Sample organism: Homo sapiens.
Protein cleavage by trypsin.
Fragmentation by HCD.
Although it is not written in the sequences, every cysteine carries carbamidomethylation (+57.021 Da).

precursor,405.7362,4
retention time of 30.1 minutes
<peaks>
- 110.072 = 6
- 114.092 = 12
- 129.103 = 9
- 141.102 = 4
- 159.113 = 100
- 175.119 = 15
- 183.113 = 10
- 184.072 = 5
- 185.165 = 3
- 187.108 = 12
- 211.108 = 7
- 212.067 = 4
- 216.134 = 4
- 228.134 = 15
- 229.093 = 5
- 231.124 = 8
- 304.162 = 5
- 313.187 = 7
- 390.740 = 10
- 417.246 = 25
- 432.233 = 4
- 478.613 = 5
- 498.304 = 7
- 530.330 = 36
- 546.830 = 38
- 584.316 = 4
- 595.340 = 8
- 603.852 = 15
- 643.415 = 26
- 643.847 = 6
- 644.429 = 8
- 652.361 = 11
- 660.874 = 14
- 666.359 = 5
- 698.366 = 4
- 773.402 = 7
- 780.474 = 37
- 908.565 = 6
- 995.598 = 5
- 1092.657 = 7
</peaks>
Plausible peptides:
- SVLNNPSKHIIIER (99%)
Modifications: none; Chemical formula: C71H122N22O21; Theoretical neutral mass: 1618.9155 Da; Taxon: Homo sapiens
Peak annotations: a2 = 159.113; y9++ = 546.830; y6 = 780.474; y4 = 530.330; y5 = 643.415; y3 = 417.246; LN internal = 228.134; y1 = 175.119; y10++ = 603.852; y11++ = 660.874; b2 = 187.108; y11-NH3++ = 652.361; y6++ = 390.740; y10-NH3++ = 595.340; PSK internal = 313.187; y8++ = 498.304; y9 = 1092.657; immonium H = 110.072; y7 = 908.565; NN internal = 229.093; y2 = 304.162; y12+++ = 478.613; y8 = 995.598; SK internal = 216.134